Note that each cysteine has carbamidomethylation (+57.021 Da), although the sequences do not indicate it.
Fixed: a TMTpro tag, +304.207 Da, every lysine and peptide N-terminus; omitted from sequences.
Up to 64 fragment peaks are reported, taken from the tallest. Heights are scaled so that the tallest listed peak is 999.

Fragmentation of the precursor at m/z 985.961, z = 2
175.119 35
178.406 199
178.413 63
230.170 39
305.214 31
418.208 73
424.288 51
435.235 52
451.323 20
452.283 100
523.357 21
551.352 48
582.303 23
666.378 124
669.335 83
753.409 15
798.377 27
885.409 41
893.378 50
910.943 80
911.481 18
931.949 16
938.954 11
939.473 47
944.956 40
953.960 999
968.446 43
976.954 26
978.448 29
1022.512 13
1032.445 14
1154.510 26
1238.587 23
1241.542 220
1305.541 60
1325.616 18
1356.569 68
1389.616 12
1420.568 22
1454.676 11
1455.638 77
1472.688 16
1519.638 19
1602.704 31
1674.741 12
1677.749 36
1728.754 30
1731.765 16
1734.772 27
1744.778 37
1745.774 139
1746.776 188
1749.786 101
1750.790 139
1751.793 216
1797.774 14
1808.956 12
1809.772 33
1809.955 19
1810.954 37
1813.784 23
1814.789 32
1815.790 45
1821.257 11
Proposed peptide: FVDSGEM[+15.9949]SESFPYR
Est. probability: 0.99
Mods: oxidation on M7
Calculated mass: 1969.9052 Da
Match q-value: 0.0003
From protein: CREB-binding protein (CREBBP, Q92793)
Taxon: Homo sapiens
Neutral mass: 1969.907 Da
Order not fixed by the main ion series: G5-E6, P12-Y13
Peaks accounted for: 175.119 [y_1]; 435.235 [y_3]; 582.303 [y_4]; 669.335 [y_5]; 798.377 [y_6]; 885.409 [y_7]; 1032.445 [y_8]; 1305.541 [y_11]; 1420.568 [y_12]; 1519.638 [y_13]; 452.283 [b_1]; 551.352 [b_2]; 666.378 [b_3]; 753.409 [b_4]; 939.473 [b_6]; 1389.616 [b_10]; 418.208 [y_3-NH3]; 968.446 [y_8-CH4SO]; 1154.510 [y_10-CH4SO]; 1241.542 [y_11-CH4SO]; 1356.569 [y_12-CH4SO]; 1455.638 [y_13-CH4SO]; 1022.512 [b_7-CH4SO]; 1238.587 [b_9-CH4SO]; 1325.616 [b_10-CH4SO]; 1472.688 [b_11-CH4SO]; 424.288 [a_1]; 523.357 [a_2]; 911.481 [a_6]; 953.960 [prec-CH4SO++]; 976.954 [prec-H2O++]; 305.214 [cleaved tag]

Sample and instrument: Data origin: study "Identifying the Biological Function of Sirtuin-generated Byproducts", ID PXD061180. Sample origin: Homo sapiens. The sample was digested using trypsin. Tandem mass spectra were obtained on Orbitrap Fusion Lumos by means of HCD fragmentation.